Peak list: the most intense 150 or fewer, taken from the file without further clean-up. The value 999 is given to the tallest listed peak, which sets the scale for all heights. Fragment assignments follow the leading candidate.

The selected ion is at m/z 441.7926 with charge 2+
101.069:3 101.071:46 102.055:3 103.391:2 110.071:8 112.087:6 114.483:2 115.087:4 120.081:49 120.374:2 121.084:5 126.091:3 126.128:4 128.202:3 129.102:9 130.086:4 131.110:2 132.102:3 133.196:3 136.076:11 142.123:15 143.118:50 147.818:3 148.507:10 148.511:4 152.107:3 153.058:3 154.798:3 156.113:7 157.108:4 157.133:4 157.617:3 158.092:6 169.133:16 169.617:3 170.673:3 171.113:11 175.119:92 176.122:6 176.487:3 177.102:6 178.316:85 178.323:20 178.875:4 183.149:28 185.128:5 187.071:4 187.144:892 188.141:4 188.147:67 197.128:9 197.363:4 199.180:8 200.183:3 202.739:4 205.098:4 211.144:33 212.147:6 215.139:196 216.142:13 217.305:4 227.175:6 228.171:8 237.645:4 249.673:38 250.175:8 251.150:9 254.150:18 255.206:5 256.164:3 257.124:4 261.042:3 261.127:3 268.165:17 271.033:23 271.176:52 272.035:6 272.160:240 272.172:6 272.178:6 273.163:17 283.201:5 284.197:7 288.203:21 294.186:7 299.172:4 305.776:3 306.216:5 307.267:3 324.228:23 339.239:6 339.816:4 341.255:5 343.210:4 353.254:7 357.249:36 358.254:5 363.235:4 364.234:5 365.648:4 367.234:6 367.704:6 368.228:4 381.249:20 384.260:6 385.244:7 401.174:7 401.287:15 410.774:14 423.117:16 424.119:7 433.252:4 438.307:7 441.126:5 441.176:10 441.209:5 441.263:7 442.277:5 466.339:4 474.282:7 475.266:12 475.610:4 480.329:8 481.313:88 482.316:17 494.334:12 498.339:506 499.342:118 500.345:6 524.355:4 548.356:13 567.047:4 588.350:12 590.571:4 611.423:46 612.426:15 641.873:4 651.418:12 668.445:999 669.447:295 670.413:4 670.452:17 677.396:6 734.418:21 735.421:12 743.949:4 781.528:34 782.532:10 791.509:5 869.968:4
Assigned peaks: 175.119 is y1 +R; 288.203 is y2 +I; 401.287 is y3 +I; 498.339 is y4 +P; 249.673 is y4^2+; 611.423 is y5 +L; 306.216 is y5^2+; 668.445 is y6 +G; 781.528 is y7 +L; 215.139 is b2 +TL; 272.160 is b3 +G; 385.244 is b4 +L; 157.108 is y1-H2O; 158.092 is y1-NH3; 271.176 is y2-NH3; 384.260 is y3-NH3; 480.329 is y4-H2O; 481.313 is y4-NH3; 651.418 is y6-NH3; 197.128 is b2-H2O; 254.150 is b3-H2O; 367.234 is b4-H2O; 187.144 is a2; 357.249 is a4; 143.118 is internal LG-CO; 171.113 is internal LG; 183.149 is internal LP-CO; 199.180 is internal II-CO; 211.144 is internal LP; 227.175 is internal II; 268.165 is internal GLP; 284.197 is internal LGL; 324.228 is internal LPI; 381.249 is internal LGLP; 112.087 is R-NH3 immonium; 176.122 is y1 isotope; 188.147 is a2 isotope; 212.147 is internal LP isotope; 216.142 is b2 isotope; 250.175 is y4^2+ isotope; 273.163 is b3 isotope; 358.254 is a4 isotope; 482.316 is y4-NH3 isotope; 499.342 is y4 isotope; 500.345 is y4 2nd isotope; 612.426 is y5 isotope; 669.447 is y6 isotope; 670.452 is y6 2nd isotope; 782.532 is y7 isotope
Peptide: TLGLPIIR
Confidence: confident, 99%
Formula: C41H75N11O10
Share of listed intensity explained: 84%
Bond coverage: 7 of 7

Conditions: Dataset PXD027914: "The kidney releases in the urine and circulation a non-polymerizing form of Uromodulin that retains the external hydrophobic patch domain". Sample details: organism: Homo sapiens; method: Orbitrap Fusion Lumos, trypsin digest, EThcD. The digestion used trypsin. Ions fragmented via HCD.